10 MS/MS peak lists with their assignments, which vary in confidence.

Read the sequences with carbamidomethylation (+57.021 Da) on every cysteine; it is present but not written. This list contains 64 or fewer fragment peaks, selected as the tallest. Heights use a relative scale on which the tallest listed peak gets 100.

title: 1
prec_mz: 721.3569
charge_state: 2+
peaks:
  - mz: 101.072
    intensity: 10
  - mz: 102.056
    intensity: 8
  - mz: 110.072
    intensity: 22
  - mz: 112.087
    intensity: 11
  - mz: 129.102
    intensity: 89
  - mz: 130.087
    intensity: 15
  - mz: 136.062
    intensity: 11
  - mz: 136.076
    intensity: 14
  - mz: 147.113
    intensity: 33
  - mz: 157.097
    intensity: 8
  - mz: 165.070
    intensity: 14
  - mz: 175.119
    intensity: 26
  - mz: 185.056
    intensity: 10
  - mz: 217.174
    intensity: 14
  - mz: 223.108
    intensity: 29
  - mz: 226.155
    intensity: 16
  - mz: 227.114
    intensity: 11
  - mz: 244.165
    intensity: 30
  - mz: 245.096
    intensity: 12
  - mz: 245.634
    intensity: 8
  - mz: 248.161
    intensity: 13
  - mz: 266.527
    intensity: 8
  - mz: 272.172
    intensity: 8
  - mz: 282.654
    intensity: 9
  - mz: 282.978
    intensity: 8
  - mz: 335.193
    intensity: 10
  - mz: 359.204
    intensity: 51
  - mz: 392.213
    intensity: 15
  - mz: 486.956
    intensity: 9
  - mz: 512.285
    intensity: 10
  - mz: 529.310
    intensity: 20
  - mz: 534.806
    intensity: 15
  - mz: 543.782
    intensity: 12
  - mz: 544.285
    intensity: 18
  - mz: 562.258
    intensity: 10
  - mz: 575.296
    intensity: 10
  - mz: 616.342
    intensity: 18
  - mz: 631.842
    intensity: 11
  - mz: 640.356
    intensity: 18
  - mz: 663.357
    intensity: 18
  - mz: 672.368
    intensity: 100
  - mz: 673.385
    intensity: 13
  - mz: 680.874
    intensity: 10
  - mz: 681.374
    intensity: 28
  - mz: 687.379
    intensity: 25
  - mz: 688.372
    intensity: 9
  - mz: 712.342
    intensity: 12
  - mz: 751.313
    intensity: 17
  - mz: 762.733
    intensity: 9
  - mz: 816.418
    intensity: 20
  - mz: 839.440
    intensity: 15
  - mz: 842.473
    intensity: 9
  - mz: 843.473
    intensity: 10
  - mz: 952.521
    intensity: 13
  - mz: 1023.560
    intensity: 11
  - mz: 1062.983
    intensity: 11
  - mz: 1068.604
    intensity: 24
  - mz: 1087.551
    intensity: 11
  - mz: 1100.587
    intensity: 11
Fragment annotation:
- 147.11: y1 +K
- 248.16: y2 +T
- 335.19: y3 +S
- 392.21: y4 +G
- 673.39: y7 +PAL
- 129.10: y1-H2O
- 130.09: y1-NH3
- 1100.59: y12-H3PO4
- 227.11: b2-NH3
- 751.31: b7-H2O
- 839.44: b9-H3PO4
- 952.52: b10-H3PO4
- 672.37: p-H3PO4²⁺
- 112.09: immonium R-NH3
Assignment: SRSLS(ph)ASPALGSTK
Match probability: 45%
Not ruled out: SRSLSAS(ph)PALGSTK, probability 30%; SRS(ph)LSASPALGSTK, probability 15%
The peaks do not settle the modification site.
Organism: Homo sapiens

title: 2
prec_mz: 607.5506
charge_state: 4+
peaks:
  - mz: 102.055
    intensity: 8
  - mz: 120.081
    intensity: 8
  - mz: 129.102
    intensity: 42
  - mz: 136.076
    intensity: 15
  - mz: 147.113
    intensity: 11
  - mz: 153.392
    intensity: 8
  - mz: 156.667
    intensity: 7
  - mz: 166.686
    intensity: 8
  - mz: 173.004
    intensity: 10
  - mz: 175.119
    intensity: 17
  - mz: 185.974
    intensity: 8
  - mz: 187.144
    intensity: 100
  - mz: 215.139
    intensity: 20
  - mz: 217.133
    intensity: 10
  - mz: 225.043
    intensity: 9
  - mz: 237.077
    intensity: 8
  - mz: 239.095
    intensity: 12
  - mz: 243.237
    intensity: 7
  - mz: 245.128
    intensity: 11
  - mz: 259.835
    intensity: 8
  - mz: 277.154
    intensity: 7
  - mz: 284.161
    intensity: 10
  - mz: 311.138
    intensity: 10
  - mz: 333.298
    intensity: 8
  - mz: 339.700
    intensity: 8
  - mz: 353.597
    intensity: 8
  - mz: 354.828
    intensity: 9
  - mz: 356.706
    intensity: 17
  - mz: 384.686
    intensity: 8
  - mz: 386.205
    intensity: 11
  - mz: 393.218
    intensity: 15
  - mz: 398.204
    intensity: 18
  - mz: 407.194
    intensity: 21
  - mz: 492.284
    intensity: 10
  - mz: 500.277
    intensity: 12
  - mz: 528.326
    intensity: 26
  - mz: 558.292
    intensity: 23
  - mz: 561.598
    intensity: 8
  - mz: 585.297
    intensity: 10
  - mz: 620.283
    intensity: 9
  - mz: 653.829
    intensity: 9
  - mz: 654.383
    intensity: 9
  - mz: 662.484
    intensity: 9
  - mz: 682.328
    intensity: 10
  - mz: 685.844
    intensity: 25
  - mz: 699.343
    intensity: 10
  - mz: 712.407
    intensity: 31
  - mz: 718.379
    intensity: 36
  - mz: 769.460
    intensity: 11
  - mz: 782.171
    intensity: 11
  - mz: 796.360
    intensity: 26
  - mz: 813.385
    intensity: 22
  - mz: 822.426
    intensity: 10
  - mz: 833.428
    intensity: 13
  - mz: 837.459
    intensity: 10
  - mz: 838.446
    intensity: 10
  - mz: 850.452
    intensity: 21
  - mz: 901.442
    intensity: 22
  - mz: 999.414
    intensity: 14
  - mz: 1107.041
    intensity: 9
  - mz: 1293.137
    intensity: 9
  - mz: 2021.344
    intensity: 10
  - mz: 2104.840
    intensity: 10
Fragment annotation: none
Assignment: no peptide assigned

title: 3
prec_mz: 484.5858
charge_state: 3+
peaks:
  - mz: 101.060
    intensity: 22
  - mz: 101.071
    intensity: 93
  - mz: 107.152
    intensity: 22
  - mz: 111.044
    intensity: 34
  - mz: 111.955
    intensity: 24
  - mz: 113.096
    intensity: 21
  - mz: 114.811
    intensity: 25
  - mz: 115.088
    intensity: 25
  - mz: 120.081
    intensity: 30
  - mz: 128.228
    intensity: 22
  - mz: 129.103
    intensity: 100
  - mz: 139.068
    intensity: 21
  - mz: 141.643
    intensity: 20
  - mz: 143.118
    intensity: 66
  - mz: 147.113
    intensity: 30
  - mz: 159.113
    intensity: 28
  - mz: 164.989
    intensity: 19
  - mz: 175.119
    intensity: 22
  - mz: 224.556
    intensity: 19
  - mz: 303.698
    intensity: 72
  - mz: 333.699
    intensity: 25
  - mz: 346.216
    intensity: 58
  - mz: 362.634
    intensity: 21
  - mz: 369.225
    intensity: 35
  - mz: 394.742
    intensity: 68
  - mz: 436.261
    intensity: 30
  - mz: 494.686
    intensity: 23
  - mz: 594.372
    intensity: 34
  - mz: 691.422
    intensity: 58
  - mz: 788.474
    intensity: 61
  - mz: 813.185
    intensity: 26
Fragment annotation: none
Assignment: no reliable match

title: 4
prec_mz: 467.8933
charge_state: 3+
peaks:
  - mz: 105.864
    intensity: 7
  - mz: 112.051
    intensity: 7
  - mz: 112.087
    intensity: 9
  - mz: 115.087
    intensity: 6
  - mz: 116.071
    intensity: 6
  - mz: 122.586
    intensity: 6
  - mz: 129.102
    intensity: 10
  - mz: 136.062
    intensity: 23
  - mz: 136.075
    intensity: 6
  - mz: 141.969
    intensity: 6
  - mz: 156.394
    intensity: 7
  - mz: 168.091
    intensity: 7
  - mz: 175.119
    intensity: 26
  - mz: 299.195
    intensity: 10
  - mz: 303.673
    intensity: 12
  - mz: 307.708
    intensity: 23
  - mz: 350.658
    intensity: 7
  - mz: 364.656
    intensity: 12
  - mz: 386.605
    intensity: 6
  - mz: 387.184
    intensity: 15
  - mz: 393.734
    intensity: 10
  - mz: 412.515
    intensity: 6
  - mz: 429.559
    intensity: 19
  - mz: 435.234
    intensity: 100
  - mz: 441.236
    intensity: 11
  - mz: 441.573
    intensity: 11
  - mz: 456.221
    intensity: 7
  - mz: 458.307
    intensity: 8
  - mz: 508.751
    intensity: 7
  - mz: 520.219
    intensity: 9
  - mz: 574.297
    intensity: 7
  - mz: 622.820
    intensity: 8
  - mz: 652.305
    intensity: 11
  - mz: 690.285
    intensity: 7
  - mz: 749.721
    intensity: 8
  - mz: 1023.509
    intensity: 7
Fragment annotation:
- 175.12: y1 +R
- 458.31: y4 +AVL
- 307.71: y5²⁺ +R
- 393.73: y7²⁺ +GD
- 299.20: y5-NH3²⁺
- 574.30: y10-H3PO4²⁺
- 690.29: b6-H3PO4
- 508.75: b9-H3PO4²⁺
- 435.23: p-H3PO4³⁺
- 112.09: immonium R-NH3
- 136.08: immonium Y
Assignment: RYS(ph)EGDRAVLR
Match probability: 98%
Formula: C55H93N20O21P
Calculated monoisotopic mass: 1400.6562 Da
Precursor error: +1.3 ppm
Cleavages seen: 4 of 10
Organism: Homo sapiens

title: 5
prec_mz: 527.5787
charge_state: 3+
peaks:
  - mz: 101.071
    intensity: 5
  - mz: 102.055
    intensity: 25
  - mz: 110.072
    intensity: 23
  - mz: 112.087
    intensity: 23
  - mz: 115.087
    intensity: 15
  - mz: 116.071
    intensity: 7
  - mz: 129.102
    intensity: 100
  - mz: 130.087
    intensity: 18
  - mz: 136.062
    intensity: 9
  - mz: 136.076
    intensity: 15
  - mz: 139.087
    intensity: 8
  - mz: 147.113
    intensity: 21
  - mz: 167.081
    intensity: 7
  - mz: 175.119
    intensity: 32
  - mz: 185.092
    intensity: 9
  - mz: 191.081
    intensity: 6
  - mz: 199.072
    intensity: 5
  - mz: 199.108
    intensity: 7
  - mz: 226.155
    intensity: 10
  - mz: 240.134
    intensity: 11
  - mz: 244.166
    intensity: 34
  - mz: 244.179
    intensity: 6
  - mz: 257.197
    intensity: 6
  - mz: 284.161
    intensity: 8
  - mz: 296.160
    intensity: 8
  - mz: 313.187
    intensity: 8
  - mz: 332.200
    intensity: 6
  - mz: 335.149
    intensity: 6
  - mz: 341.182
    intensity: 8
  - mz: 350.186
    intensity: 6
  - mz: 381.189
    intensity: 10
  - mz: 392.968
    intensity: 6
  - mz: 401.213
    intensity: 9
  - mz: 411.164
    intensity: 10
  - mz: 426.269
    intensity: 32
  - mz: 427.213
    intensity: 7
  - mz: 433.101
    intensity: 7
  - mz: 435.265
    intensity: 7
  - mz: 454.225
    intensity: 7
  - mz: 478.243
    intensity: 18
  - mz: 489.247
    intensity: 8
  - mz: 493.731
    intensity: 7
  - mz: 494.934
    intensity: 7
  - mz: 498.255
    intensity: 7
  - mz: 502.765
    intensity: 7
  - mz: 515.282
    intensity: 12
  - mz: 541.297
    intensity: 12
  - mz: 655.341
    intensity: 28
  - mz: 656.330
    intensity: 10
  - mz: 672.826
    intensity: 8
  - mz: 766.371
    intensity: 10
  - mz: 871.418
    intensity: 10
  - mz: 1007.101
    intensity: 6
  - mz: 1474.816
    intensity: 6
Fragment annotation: none
Assignment: no confident match

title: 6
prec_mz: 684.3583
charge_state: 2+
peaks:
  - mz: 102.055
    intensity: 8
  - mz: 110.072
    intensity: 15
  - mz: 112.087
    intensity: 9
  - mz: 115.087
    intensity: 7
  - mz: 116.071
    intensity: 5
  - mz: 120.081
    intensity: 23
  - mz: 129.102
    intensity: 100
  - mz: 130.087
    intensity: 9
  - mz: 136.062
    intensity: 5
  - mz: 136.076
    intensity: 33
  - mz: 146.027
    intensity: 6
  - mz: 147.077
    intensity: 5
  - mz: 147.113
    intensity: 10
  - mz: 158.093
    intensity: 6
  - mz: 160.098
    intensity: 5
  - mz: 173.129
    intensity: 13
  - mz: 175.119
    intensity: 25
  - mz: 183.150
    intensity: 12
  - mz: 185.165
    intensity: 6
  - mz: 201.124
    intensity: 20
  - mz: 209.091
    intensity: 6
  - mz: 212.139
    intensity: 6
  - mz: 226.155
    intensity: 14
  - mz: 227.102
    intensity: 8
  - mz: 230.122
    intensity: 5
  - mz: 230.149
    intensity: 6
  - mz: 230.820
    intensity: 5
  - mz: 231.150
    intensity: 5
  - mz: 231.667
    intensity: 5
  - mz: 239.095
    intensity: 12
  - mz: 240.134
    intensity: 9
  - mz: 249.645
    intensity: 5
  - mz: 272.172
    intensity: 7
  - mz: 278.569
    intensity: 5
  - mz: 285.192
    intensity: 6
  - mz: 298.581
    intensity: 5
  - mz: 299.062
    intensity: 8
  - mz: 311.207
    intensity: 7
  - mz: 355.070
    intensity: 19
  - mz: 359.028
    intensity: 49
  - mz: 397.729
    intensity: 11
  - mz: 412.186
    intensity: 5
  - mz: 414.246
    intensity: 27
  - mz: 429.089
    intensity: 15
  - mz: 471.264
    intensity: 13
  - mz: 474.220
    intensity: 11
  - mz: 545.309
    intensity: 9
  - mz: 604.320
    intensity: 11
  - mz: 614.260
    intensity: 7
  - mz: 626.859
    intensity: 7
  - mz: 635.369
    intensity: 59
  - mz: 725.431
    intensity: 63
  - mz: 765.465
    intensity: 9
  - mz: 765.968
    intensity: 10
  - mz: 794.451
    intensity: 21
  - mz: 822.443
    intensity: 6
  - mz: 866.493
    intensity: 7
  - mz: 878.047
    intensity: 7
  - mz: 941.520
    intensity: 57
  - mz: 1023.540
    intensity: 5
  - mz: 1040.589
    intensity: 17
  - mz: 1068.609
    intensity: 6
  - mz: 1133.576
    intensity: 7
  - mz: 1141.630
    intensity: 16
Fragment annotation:
- 175.12: y1 +R
- 414.25: y4 +PAA
- 725.43: y7 +PTL
- 230.15: b2 +KT
- 158.09: y1-NH3
- 794.45: y8-H3PO4
- 397.73: y8-H3PO4²⁺
- 941.52: y9-H3PO4
- 471.26: y9-H3PO4²⁺
- 1040.59: y10-H3PO4
- 1141.63: y11-H3PO4
- 212.14: b2-H2O
- 311.21: b3-H2O
- 545.31: b5-H3PO4
- 412.19: b7-H2O²⁺
- 635.37: p-H3PO4²⁺
- 173.13: int TV-CO
- 201.12: int TV
- 240.13: int PAA
- 112.09: immonium R-NH3
- 120.08: immonium F
Assignment: KTVFS(ph)PTLPAAR
Match probability: 99%
Formula: C59H99N16O19P
Calculated monoisotopic mass: 1366.7010 Da
Precursor error: +0.8 ppm
Cleavages seen: 4 of 11
Organism: Homo sapiens

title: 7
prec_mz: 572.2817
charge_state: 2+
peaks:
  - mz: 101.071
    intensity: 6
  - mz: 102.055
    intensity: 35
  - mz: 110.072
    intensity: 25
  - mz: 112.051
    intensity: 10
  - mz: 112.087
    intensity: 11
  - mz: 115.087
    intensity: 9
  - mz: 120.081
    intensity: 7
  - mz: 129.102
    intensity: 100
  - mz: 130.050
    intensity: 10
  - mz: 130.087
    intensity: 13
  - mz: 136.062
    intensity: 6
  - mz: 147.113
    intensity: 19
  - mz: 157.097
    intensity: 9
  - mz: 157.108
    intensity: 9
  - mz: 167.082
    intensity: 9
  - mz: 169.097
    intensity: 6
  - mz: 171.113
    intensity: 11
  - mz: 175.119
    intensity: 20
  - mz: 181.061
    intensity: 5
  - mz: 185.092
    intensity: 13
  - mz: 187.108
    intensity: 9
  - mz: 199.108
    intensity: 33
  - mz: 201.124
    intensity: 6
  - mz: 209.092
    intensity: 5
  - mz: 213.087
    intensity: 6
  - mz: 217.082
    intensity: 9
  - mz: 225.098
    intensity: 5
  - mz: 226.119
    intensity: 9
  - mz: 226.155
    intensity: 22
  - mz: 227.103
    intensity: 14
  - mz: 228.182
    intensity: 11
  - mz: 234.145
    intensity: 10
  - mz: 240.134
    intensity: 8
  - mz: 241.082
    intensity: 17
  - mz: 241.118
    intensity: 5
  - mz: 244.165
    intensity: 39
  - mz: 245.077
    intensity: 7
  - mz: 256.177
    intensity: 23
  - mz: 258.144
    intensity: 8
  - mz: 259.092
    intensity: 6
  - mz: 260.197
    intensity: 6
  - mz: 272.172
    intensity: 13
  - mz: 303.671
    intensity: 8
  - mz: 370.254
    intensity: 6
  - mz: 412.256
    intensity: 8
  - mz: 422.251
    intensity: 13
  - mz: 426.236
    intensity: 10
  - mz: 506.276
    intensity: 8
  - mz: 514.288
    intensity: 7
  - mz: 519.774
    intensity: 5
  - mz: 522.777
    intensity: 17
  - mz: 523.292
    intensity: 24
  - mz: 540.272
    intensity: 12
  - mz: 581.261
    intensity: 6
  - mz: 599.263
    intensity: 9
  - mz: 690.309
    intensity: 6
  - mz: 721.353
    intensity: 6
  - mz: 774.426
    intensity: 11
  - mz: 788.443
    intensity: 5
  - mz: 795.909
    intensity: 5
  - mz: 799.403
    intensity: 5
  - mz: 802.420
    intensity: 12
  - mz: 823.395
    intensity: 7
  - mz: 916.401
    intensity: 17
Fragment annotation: none
Assignment: unassigned

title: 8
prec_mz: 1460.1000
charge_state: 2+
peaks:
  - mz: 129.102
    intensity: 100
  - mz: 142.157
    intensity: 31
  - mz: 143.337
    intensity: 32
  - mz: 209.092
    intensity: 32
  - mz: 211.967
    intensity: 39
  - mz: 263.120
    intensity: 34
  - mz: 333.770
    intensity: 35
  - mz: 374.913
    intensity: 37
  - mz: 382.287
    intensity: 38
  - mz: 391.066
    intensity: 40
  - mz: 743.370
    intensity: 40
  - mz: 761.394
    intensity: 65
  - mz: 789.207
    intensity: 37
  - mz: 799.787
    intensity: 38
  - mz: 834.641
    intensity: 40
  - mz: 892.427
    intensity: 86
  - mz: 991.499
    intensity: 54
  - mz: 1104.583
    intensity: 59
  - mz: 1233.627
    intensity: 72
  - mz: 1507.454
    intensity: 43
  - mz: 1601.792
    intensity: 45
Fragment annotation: none
Assignment: not identified

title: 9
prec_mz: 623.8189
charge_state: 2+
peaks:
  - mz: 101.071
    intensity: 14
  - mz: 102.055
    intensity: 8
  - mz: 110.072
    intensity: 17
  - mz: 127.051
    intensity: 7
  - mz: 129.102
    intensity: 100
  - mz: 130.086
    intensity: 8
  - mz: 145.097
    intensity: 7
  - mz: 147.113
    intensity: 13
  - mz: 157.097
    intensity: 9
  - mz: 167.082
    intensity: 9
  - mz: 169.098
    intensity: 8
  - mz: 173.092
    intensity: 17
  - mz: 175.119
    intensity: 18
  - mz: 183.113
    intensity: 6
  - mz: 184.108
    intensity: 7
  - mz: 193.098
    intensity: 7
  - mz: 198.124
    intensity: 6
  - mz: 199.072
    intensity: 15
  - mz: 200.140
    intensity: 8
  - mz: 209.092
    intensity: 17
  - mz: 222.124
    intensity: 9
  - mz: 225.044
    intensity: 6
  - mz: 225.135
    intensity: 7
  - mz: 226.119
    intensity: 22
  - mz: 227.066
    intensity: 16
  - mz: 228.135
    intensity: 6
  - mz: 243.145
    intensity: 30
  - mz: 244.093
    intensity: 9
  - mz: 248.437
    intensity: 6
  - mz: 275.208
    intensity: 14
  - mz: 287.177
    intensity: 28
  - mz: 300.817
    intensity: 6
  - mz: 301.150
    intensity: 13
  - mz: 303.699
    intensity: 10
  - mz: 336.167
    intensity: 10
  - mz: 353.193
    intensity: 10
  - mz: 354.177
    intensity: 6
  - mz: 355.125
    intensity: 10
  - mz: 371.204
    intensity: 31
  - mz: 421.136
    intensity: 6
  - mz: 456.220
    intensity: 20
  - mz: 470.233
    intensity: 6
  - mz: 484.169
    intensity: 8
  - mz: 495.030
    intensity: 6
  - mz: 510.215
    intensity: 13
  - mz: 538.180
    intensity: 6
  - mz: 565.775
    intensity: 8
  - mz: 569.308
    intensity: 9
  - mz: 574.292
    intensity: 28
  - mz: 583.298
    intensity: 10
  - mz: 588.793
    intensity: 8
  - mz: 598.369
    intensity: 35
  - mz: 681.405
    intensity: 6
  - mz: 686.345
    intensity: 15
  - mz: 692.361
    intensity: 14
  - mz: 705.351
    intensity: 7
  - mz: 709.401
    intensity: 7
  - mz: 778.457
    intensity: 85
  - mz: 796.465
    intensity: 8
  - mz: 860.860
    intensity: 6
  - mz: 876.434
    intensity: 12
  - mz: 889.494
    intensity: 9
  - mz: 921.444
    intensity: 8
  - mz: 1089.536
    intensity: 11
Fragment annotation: none
Assignment: unknown

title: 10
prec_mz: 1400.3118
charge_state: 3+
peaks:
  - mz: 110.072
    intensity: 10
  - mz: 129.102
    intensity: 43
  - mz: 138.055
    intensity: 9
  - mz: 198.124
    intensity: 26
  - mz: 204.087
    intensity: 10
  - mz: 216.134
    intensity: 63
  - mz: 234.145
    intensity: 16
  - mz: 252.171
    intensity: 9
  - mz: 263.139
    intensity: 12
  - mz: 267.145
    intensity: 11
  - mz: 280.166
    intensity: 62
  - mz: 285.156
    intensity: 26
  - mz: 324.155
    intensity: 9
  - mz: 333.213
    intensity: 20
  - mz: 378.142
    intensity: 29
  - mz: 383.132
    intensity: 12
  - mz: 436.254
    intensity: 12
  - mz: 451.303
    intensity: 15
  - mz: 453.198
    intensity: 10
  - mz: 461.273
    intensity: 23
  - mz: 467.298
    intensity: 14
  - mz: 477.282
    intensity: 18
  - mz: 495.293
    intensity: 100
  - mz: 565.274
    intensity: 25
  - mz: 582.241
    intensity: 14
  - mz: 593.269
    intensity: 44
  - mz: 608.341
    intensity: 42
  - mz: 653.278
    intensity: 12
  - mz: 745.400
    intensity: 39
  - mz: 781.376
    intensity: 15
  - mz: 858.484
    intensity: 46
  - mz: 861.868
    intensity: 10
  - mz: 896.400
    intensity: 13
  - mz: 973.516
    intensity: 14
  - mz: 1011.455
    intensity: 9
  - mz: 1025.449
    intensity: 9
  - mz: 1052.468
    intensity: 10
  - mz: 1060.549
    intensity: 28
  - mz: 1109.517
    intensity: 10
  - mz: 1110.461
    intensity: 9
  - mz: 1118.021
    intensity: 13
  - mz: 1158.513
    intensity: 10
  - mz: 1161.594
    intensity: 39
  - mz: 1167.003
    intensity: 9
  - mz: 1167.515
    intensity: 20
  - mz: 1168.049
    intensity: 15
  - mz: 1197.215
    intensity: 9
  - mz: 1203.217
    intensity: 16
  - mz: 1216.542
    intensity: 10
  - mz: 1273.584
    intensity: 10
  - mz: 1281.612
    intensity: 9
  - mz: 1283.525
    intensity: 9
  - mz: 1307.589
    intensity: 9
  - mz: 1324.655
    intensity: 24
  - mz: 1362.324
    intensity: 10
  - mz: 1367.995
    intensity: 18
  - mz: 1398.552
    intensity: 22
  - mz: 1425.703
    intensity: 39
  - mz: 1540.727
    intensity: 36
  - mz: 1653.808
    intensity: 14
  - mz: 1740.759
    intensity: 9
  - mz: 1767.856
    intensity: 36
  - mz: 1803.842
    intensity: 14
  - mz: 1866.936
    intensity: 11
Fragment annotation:
- 234.15: y2 +SK
- 333.21: y3 +V
- 461.27: y4 +Q
- 608.34: y5 +F
- 745.40: y6 +H
- 858.48: y7 +L
- 973.52: y8 +D
- 1060.55: y9 +S
- 1161.59: y10 +T
- 1324.66: y11 +Y
- 1425.70: y12 +T
- 1540.73: y13 +D
- 1653.81: y14 +L
- 1767.86: y15 +N
- 1866.94: y16 +V
- 1803.84: y31²⁺
- 216.13: b2 +SK
- 383.13: b3 +S(ph)
- 593.27: b5 +PL
- 1110.46: b19²⁺
- 1167.00: b20²⁺ +L
- 1216.54: b21²⁺ +V
- 129.10: y1-H2O
- 198.12: b2-H2O
- 285.16: b3-H3PO4
- 495.29: b5-H3PO4
- 1118.02: b20-H3PO4²⁺
- 565.27: a5
- 324.16: int PPE
- 378.14: int S(ph)PL
- 453.20: int PPEE
- 582.24: int PPEEE
- 653.28: int PPEEEA
- 110.07: immonium H
- 1167.52: b20²⁺ iso1
Assignment: SKS(ph)PLPPEEEAKDEEEDQTLVNLDTYTSDLHFQVSK
Match probability: 95%
Not ruled out: S(ph)KSPLPPEEEAKDEEEDQTLVNLDTYTSDLHFQVSK, probability 5%
The peaks do not settle the modification site.
Formula: C178H277N44O71P
Calculated monoisotopic mass: 4197.9155 Da
Precursor error: -0.5 ppm
Cleavages seen: 19 of 35
Organism: Homo sapiens

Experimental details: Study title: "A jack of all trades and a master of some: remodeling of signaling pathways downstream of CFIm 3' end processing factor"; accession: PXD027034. Derived from Homo sapiens. MS instrument: Q Exactive HF.